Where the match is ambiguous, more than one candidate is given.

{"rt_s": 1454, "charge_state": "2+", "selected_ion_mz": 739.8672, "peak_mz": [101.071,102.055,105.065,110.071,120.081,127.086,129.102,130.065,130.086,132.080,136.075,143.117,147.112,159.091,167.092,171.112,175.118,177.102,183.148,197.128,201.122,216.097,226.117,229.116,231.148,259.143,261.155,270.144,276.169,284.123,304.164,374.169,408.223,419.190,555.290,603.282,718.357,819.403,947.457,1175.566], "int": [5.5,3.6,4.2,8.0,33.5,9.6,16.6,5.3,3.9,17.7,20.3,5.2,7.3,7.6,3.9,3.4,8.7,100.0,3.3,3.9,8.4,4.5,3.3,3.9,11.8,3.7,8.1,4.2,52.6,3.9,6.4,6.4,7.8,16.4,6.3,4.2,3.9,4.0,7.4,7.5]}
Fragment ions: y1 +K at 147.112; y2 +N at 261.155; y3 +F at 408.223; y4 +F at 555.290; y5 +Y at 718.357; y6 +T at 819.403; y8 +GA at 947.457; y10 +DL at 1175.566; b2 +[Carbamidomethyl]-FV at 304.164; b3 +D at 419.190; y1-H2O at 129.102; y1-NH3 at 130.086; a1 at 177.102; a2 at 276.169; internal LG-CO at 143.117; internal LG at 171.112; internal DL-CO at 201.122; internal DL at 229.116; immonium F at 120.081; immonium Y at 136.075
Interpretation: [Carbamidomethyl]-FVDLGATYFFNK 0.75; anything else 0.25

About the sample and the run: Protein digestion was performed with trypsin. Recorded with HCD fragmentation (instrument: Q Exactive HF).